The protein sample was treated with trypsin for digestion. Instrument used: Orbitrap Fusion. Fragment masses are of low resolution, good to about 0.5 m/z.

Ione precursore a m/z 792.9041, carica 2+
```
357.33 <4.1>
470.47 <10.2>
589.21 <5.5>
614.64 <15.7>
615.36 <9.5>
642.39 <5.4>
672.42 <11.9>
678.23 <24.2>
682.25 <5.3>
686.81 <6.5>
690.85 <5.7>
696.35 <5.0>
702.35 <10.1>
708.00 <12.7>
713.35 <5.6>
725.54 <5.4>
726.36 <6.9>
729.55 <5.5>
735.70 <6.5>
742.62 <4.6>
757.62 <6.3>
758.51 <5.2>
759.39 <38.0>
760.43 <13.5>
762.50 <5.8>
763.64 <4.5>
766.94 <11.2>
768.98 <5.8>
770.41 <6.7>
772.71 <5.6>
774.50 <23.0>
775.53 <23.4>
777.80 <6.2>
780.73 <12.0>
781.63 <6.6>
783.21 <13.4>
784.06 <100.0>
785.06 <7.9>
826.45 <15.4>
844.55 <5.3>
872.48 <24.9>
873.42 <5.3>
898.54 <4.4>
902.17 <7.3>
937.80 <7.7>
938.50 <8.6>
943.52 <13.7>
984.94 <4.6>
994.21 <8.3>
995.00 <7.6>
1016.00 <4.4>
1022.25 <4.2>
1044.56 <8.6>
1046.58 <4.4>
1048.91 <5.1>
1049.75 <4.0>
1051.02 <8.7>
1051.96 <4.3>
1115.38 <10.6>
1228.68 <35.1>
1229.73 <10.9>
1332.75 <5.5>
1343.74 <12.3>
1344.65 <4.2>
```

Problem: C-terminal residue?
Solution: Lysine, symbol K.

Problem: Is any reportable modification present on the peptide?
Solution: No, there is none to report.

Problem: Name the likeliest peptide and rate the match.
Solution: QLDPSTALGSWQGPK
Confidence: confident

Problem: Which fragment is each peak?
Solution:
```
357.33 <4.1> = b3
470.47 <10.2> = unknown
589.21 <5.5> = unknown
614.64 <15.7> = unknown
615.36 <9.5> = y5
642.39 <5.4> = b6
672.42 <11.9> = y13++
678.23 <24.2> = unknown
682.25 <5.3> = unknown
686.81 <6.5> = unknown
690.85 <5.7> = unknown
696.35 <5.0> = b7-NH3
702.35 <10.1> = y6
708.00 <12.7> = unknown
713.35 <5.6> = b7
725.54 <5.4> = unknown
726.36 <6.9> = unknown
729.55 <5.5> = unknown
735.70 <6.5> = unknown
742.62 <4.6> = unknown
757.62 <6.3> = unknown
758.51 <5.2> = unknown
759.39 <38.0> = y7
760.43 <13.5> = y7 13C
762.50 <5.8> = unknown
763.64 <4.5> = unknown
766.94 <11.2> = unknown
768.98 <5.8> = unknown
770.41 <6.7> = unknown
772.71 <5.6> = unknown
774.50 <23.0> = unknown
775.53 <23.4> = unknown
777.80 <6.2> = unknown
780.73 <12.0> = unknown
781.63 <6.6> = unknown
783.21 <13.4> = unknown
784.06 <100.0> = p-H2O++
785.06 <7.9> = unknown
826.45 <15.4> = b8
844.55 <5.3> = unknown
872.48 <24.9> = y8
873.42 <5.3> = y8 13C
898.54 <4.4> = unknown
902.17 <7.3> = unknown
937.80 <7.7> = unknown
938.50 <8.6> = unknown
943.52 <13.7> = y9
984.94 <4.6> = unknown
994.21 <8.3> = unknown
995.00 <7.6> = unknown
1016.00 <4.4> = unknown
1022.25 <4.2> = unknown
1044.56 <8.6> = y10
1046.58 <4.4> = unknown
1048.91 <5.1> = unknown
1049.75 <4.0> = unknown
1051.02 <8.7> = unknown
1051.96 <4.3> = unknown
1115.38 <10.6> = unknown
1228.68 <35.1> = y12
1229.73 <10.9> = y12 13C
1332.75 <5.5> = unknown
1343.74 <12.3> = y13
1344.65 <4.2> = y13 13C
```